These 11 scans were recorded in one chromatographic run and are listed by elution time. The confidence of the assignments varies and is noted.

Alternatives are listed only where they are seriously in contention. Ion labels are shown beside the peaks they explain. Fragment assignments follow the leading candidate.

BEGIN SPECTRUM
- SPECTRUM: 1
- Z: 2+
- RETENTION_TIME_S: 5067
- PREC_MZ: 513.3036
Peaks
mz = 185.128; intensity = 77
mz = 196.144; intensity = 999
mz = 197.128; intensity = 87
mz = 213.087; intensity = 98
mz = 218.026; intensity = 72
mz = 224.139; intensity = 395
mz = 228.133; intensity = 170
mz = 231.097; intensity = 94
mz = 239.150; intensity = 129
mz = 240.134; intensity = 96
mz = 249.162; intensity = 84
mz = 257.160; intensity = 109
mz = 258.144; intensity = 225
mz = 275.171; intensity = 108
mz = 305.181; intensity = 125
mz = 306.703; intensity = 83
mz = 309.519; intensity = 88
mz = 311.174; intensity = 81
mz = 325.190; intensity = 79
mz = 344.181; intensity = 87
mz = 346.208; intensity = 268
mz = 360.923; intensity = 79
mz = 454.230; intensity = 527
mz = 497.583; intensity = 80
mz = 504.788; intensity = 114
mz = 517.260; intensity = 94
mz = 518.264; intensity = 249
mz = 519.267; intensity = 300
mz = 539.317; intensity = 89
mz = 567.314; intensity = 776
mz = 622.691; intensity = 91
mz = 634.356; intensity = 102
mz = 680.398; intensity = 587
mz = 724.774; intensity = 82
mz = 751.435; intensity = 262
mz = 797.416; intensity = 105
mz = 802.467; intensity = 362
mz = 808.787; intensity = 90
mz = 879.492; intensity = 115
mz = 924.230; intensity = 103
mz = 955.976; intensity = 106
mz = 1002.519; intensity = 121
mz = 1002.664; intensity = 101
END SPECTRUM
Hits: unidentified

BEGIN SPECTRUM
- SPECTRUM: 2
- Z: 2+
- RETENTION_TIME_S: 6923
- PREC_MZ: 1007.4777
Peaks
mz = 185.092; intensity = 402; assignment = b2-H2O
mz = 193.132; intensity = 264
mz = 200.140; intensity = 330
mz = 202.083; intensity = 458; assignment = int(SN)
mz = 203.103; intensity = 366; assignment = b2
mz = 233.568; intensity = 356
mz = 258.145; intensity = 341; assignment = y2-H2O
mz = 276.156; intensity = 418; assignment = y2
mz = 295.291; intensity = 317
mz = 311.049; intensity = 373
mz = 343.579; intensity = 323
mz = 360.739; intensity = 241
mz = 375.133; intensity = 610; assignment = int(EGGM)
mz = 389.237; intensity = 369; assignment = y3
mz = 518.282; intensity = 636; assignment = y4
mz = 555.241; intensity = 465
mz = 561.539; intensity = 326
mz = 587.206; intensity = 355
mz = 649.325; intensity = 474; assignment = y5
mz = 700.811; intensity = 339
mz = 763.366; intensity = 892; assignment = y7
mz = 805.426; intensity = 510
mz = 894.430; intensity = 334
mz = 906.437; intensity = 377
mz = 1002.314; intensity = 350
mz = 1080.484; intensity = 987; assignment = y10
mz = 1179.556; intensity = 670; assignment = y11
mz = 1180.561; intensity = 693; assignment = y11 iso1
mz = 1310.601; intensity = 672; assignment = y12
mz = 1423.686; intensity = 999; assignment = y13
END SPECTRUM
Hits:
* TTSSNVLMVSTEGGMEIEK via the M+1 peak, probability 90%
* TTSSN(deam)VLMVSTEGGMEIEK, probability 5%
A deamidated peptide is hard to tell from a heavier isotope of the unmodified one.
Modified residues: none | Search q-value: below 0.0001

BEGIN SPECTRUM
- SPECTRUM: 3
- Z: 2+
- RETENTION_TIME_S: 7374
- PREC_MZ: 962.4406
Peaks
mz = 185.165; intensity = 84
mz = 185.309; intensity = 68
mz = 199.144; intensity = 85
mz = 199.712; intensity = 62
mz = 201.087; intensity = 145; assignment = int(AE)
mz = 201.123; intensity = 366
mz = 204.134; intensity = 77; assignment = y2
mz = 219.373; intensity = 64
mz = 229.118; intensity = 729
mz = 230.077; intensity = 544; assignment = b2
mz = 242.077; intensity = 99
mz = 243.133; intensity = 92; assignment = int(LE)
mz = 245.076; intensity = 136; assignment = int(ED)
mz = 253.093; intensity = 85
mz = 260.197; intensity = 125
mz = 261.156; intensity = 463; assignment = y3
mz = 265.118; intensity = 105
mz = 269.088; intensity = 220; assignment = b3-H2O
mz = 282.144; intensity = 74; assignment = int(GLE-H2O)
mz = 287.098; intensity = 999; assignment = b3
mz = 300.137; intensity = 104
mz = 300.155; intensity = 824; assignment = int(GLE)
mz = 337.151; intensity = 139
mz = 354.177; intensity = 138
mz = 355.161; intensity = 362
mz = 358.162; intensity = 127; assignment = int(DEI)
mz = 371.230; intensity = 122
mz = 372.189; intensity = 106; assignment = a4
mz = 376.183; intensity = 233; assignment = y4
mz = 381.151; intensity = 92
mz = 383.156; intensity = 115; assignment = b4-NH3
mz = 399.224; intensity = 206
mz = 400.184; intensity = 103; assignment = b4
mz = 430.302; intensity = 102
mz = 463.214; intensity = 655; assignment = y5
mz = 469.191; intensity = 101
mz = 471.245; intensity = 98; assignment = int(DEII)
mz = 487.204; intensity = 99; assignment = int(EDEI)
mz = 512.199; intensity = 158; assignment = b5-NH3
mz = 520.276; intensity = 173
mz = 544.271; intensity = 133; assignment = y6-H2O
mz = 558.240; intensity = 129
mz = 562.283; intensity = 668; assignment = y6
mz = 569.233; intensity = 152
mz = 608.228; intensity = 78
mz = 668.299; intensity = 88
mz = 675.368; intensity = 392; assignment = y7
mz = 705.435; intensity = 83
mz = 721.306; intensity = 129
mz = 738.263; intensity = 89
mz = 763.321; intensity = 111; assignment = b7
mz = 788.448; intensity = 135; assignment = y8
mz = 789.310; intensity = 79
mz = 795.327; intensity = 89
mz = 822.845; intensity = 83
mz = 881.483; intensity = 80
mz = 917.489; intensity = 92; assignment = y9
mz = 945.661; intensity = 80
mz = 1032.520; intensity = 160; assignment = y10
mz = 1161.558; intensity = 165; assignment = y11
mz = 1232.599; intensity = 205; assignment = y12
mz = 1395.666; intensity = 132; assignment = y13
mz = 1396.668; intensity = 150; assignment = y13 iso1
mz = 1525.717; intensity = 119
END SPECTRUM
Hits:
* DNGLEYAEDEIIVSN(deam)GGK, probability 99%
Modified residues: deamidation on N15 | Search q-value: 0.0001

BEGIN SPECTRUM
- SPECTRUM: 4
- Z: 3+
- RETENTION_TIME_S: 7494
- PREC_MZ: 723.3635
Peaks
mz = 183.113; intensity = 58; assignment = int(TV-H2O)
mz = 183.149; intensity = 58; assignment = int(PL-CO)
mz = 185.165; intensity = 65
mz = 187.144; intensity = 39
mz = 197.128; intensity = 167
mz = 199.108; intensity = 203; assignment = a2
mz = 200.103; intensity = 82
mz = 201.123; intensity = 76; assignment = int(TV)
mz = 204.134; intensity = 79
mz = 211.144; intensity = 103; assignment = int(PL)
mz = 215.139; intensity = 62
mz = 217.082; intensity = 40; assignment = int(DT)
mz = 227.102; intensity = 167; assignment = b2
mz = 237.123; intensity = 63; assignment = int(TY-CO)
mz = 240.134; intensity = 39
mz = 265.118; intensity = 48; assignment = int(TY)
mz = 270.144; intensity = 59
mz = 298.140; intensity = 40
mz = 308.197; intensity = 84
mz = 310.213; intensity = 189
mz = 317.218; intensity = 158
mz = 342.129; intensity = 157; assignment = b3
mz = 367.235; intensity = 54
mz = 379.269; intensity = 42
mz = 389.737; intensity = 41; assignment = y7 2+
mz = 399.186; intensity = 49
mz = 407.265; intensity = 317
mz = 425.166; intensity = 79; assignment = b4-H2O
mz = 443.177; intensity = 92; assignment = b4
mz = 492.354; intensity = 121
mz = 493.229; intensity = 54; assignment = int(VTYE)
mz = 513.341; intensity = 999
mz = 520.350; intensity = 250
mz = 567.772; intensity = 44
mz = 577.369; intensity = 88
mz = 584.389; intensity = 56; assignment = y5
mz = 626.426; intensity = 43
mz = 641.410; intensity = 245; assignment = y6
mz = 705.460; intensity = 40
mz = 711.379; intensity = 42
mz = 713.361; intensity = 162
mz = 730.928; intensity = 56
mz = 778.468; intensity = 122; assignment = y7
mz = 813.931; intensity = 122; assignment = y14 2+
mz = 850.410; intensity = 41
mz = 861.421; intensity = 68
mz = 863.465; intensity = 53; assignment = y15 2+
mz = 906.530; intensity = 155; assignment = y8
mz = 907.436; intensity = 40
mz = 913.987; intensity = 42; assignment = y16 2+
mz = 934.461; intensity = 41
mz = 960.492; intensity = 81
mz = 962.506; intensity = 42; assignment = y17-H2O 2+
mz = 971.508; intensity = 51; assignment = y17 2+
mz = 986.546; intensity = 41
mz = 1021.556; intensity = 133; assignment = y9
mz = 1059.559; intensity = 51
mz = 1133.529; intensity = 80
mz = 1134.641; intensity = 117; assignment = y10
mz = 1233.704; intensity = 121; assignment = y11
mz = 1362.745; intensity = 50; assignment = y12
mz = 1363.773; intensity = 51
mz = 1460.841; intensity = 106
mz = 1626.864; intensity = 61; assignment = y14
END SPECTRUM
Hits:
* PEDTVTYEVLDQHGAPLKR, probability 90%
Modified residues: none | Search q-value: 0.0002

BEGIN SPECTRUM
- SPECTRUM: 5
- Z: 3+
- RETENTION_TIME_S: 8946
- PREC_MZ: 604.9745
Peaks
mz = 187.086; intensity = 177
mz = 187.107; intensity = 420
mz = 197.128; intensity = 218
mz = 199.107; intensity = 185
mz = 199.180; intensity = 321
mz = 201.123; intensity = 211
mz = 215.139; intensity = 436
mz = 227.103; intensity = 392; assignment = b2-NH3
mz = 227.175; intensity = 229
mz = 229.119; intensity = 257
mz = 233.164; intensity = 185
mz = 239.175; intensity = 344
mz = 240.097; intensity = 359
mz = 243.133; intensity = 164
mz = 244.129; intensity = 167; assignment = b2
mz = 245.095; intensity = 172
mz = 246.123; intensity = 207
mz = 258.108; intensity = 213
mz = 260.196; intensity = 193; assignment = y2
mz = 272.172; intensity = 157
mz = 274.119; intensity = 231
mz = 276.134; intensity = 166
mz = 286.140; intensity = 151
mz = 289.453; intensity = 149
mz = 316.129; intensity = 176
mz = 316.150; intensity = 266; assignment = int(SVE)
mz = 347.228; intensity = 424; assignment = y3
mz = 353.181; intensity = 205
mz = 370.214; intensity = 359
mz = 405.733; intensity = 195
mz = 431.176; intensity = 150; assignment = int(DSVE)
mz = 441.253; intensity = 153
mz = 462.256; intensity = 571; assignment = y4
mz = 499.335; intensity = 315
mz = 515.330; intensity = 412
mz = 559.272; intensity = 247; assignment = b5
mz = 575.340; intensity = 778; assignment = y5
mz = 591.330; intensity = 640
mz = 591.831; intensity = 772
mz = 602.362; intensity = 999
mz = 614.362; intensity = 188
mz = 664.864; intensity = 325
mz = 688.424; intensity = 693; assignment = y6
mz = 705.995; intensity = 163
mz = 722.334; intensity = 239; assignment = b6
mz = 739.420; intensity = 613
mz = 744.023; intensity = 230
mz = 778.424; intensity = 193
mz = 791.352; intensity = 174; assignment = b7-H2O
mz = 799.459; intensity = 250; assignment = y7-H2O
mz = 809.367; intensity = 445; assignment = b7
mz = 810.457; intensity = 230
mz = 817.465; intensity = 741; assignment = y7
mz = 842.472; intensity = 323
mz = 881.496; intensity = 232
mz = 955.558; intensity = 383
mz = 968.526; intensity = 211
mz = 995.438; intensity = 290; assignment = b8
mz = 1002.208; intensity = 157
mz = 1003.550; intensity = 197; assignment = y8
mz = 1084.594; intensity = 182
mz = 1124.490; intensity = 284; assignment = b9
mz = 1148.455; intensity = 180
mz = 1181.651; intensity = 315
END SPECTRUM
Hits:
* KDSVEYSWEIIDSLK via the M+1 peak, probability 99%
Modified residues: none | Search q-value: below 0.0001

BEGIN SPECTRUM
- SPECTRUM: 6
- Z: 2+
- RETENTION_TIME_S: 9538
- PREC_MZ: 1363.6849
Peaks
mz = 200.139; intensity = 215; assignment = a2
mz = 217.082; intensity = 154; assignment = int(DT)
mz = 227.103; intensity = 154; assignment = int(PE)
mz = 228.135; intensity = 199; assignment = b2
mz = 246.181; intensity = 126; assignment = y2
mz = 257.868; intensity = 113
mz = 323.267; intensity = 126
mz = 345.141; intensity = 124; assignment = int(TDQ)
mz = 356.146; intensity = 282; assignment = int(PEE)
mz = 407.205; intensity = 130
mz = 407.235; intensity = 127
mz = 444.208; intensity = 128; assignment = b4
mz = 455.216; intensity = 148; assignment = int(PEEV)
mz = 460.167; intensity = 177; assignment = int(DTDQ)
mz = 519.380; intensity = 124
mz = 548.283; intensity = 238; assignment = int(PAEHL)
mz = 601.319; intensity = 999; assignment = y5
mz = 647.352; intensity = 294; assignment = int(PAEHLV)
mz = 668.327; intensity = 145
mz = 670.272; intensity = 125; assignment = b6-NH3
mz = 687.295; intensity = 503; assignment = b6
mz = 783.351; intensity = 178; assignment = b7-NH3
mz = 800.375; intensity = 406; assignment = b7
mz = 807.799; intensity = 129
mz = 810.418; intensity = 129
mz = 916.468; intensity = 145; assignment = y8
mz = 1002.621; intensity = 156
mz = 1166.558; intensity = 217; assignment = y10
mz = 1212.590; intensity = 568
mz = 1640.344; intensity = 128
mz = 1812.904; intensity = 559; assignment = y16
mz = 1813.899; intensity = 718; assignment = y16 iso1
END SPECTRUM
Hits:
* NIDTDQIIPAEHLVYSLSDPEEVK via the M+1 peak, probability 90%
Modified residues: none | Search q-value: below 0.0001

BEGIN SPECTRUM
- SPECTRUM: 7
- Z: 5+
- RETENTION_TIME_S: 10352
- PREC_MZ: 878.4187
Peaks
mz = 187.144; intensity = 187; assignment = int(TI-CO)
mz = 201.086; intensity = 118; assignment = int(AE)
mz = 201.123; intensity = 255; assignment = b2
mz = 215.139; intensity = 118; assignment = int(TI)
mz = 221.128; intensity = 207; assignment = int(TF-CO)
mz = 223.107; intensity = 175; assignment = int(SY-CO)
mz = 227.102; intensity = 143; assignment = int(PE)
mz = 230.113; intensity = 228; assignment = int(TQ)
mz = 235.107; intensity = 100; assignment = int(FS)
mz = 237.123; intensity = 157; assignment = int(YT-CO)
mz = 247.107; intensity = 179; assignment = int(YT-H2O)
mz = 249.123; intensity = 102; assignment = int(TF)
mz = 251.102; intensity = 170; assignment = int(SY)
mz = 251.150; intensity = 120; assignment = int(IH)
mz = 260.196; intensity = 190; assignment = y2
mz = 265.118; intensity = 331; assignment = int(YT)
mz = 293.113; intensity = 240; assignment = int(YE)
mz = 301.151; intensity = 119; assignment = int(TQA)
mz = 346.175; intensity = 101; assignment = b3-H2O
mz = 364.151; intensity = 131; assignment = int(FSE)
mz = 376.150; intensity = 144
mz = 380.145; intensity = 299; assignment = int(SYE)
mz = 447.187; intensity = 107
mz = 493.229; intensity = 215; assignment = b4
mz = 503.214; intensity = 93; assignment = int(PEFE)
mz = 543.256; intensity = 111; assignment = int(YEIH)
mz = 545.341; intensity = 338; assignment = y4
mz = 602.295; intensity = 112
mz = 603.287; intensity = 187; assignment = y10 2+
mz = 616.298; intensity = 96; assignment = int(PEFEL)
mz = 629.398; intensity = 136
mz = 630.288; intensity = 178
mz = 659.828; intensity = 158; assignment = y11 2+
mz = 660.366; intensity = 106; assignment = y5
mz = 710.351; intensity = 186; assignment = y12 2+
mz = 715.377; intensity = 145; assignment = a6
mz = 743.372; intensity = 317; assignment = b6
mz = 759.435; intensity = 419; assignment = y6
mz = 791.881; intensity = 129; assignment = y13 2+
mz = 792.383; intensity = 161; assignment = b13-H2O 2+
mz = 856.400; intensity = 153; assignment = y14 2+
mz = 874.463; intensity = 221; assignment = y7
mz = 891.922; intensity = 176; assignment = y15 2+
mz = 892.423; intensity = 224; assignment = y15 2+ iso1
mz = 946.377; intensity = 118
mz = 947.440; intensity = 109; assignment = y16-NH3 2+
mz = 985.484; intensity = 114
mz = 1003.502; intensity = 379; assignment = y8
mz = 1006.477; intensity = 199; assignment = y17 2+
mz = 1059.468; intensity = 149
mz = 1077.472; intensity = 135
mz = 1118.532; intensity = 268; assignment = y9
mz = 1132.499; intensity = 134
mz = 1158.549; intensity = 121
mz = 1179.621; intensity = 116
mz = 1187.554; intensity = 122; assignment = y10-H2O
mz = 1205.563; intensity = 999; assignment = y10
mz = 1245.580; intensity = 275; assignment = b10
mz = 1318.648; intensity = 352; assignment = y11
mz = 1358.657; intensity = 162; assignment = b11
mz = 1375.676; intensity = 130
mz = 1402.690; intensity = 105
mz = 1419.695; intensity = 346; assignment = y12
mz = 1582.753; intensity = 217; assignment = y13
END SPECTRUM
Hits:
* ISYEIHPEFELKDFSEYTFTQAEYTISDEDVDREIK via the M+1 peak, probability 98%
Modified residues: none | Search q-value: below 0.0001

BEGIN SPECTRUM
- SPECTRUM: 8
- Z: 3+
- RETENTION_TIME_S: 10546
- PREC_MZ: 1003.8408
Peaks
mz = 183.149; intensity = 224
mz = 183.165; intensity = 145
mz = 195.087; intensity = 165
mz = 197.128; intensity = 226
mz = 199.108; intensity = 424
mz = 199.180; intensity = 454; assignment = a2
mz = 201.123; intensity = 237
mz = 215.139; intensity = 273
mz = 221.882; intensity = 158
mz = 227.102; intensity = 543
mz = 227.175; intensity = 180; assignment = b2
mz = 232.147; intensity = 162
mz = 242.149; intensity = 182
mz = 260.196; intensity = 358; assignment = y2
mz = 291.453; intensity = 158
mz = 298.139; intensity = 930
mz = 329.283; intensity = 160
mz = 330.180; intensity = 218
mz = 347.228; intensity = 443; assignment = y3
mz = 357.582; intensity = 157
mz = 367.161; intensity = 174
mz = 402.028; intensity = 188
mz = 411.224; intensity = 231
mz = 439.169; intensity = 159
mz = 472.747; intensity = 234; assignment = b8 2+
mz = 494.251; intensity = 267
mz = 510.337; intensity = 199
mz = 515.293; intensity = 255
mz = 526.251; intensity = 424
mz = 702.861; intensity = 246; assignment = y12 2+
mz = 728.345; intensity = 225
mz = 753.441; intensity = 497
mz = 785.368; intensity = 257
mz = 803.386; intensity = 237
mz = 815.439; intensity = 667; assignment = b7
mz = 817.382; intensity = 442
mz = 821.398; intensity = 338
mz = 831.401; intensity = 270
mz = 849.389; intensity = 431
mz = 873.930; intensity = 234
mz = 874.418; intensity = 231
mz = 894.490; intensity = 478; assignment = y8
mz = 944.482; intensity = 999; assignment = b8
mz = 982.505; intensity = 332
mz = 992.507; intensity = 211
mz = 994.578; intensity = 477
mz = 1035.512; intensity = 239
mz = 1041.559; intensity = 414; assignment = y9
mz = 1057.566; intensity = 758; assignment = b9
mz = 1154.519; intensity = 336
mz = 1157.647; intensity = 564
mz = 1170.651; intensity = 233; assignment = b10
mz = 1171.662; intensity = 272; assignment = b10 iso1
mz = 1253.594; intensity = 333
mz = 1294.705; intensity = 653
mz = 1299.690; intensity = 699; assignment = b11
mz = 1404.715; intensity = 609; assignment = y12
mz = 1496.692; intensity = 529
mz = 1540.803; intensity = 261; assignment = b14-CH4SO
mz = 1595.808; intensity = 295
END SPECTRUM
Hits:
* LLGRYPDELLEM(ox)ASPEHFGTEFLSLK via the M+1 peak, probability 90%
Modified residues: oxidation on M12 | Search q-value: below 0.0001

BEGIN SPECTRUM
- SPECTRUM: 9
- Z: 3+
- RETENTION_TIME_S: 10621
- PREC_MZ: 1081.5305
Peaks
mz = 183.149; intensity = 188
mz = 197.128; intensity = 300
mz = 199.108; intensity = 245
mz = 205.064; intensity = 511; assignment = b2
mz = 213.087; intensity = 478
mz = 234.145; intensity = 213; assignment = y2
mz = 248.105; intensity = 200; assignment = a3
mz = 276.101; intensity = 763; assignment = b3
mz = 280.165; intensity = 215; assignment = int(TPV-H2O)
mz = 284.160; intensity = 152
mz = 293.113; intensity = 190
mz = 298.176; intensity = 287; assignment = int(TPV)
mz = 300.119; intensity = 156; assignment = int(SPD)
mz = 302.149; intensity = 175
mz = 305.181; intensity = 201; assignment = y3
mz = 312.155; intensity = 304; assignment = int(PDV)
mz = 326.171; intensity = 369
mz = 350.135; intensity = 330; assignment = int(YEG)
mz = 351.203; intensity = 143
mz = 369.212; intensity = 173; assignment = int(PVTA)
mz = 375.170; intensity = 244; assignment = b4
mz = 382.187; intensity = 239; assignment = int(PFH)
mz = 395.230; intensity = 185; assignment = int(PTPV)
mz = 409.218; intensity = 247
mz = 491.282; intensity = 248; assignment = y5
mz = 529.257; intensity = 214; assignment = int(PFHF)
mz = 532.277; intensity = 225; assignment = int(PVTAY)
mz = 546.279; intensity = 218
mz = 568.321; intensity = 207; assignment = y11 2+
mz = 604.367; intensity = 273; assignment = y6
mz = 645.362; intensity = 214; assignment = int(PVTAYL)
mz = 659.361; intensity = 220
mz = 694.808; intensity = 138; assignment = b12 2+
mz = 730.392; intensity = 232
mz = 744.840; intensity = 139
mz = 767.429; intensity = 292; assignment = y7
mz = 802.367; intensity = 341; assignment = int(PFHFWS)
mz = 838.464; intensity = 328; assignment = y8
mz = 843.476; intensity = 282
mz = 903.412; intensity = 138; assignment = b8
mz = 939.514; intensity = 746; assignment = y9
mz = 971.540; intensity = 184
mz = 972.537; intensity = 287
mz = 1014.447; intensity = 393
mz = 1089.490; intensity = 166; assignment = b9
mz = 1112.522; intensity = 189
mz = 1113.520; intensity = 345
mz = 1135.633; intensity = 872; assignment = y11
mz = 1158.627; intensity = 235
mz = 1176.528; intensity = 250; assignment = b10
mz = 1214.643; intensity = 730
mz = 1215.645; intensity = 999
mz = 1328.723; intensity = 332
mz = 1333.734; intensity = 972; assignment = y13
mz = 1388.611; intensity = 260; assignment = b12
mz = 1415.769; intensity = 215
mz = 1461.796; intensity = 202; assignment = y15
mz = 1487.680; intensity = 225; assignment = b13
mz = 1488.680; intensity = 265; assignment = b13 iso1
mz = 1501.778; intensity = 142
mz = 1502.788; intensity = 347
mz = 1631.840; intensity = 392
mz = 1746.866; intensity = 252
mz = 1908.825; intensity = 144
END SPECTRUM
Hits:
* M(ox)GAVPFHFWSPDVYEGAPTPVTAYLSVASK via the M+2 peak, probability 99%
Modified residues: oxidation on M1 | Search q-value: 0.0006

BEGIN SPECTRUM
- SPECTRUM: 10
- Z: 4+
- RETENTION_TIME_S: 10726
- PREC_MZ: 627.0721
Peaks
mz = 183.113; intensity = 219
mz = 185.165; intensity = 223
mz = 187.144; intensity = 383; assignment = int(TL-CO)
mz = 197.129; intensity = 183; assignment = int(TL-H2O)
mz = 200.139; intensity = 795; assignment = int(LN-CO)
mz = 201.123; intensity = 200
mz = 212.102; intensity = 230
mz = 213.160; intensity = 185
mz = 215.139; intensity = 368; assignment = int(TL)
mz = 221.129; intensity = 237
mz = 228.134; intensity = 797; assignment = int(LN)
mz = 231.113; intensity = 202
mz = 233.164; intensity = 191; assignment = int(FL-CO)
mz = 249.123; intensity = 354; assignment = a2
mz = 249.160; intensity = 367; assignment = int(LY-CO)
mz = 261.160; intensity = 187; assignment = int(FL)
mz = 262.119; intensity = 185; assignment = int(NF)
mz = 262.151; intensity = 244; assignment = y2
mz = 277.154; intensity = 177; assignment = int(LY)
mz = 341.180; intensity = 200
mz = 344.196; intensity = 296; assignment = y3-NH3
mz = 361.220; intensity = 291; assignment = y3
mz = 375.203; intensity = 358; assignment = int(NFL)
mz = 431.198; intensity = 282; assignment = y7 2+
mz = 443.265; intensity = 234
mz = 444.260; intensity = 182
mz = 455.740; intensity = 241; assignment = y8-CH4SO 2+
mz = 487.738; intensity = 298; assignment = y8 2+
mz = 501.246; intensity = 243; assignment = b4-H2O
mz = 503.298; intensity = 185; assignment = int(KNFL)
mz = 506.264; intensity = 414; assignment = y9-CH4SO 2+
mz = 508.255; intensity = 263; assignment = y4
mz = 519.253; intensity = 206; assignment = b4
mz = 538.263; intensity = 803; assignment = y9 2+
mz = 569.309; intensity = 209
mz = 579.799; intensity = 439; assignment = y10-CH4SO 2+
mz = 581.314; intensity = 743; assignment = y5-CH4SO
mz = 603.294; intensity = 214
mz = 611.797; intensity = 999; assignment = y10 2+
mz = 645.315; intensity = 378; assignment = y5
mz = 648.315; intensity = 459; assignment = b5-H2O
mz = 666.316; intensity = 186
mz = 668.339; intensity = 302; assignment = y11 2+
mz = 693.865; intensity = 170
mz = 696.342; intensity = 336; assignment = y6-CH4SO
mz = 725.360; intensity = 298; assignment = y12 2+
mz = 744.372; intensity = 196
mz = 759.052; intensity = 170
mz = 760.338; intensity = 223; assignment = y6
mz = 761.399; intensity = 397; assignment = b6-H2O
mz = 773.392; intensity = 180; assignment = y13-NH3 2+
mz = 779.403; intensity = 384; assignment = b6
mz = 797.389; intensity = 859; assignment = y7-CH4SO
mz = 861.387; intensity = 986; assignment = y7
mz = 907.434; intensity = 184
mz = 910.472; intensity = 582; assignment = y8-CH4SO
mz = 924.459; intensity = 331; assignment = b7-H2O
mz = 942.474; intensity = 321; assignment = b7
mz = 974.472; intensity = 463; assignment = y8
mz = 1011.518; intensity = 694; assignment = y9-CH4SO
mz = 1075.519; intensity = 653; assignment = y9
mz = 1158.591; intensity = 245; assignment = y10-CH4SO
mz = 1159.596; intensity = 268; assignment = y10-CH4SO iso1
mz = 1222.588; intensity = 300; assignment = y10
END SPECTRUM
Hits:
* EFKNFLYLNLFTLTDHM(ox)VSR via the M+1 peak, probability 99%
Modified residues: oxidation on M17 | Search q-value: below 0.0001

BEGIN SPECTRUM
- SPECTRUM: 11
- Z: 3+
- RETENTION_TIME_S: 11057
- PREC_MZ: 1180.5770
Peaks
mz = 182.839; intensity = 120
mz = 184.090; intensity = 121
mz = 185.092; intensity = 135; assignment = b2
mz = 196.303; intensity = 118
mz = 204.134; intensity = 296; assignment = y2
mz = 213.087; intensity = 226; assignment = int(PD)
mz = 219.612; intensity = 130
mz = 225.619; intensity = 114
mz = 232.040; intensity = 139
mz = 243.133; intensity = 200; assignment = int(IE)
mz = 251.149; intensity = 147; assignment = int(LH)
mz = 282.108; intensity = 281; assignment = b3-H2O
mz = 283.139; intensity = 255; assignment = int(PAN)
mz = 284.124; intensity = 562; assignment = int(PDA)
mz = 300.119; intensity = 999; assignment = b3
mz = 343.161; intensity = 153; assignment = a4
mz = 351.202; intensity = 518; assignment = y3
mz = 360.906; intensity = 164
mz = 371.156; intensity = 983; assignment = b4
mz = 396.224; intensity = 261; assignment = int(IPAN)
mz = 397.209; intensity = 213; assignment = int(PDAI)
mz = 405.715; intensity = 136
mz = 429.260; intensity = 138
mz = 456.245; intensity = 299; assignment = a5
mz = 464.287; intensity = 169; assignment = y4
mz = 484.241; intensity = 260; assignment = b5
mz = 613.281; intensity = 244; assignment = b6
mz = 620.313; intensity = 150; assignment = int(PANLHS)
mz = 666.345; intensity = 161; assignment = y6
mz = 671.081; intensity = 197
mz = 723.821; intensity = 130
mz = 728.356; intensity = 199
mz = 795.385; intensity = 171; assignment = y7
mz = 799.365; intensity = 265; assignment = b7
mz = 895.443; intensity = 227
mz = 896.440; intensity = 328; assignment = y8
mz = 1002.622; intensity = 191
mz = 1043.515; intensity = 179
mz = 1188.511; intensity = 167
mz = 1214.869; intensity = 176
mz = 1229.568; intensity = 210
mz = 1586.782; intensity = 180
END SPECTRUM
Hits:
* SPDAIEWIPANLHSGFAFGELNLYTESDIFGK via the M+1 peak, probability 70%
* SPDAIEWIPANLHSGFAFGELN(deam)LYTESDIFGK, probability 15%
A deamidated peptide is hard to tell from a heavier isotope of the unmodified one.

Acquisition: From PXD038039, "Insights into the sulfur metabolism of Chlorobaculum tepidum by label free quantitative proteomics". Taxon: Chlorobaculum tepidum TLS. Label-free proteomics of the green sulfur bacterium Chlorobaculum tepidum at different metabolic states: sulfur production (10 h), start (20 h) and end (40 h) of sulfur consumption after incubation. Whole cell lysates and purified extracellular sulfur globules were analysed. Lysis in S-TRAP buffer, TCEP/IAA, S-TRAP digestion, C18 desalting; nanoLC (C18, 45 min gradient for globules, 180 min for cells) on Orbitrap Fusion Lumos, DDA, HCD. Digested with trypsin. Spectra were acquired by HCD fragmentation.